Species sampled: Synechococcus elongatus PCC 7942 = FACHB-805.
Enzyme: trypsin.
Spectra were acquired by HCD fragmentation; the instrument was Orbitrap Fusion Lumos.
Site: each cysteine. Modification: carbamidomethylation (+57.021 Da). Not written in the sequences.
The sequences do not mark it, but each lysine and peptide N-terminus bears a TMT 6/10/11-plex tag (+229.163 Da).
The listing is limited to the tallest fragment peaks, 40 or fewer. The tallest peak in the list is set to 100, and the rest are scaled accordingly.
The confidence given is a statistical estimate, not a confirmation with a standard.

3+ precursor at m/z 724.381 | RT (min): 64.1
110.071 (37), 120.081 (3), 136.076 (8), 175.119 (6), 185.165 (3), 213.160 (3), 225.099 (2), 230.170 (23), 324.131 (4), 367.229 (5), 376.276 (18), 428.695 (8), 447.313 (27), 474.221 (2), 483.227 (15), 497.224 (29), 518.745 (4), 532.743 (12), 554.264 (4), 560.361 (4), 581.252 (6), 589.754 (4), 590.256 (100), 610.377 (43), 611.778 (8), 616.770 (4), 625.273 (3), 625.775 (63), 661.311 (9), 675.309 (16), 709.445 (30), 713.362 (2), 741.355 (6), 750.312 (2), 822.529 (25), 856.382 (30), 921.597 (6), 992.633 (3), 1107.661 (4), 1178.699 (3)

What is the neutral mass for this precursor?
The value is 2170.121 Da, the product of (m/z − 1.00728) and 3.

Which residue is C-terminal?
Residue: lysine (K).

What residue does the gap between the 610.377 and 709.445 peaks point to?
Observed difference: 99.068. Matching residue: valine (V). Residue mass: 99.068.

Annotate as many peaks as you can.
376.28 y1 +K | 447.31 y2 +A | 610.38 y3 +Y | 709.45 y4 +V | 822.53 y5 +L | 921.60 y6 +V | 992.63 y7 +A | 1107.66 y8 +D | 1178.70 y9 +A | 367.23 b1 +H | 741.36 b4 +MNE | 856.38 b5 +D | 428.70 b5^2 | 497.22 b6^2 +H | 532.74 b7^2 +A | 590.26 b8^2 +D | 625.78 b9^2 +A | 675.31 b10^2 +V | 581.25 b8-H2O^2 | 616.77 b9-H2O^2 | 713.36 a4 | 185.17 VL-CO internal | 213.16 VL internal | 324.13 DHA internal | 110.07 immonium H | 136.08 immonium Y | 230.17 cleaved tag

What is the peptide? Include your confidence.
HMNEDHADAVLVYAK
Estimated confidence: 99%
Lower-ranked matches: none close

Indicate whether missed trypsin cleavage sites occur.
There are none.

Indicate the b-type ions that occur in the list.
b1, b4, b5, b6, b7, b8, b9 and b10.

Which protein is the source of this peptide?
DUF2470 domain-containing protein (Synpcc7942_2403, Q31KI6), residues 16 to 30.

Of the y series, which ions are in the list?
y1, y2, y3, y4, y5, y6, y7, y8 and y9.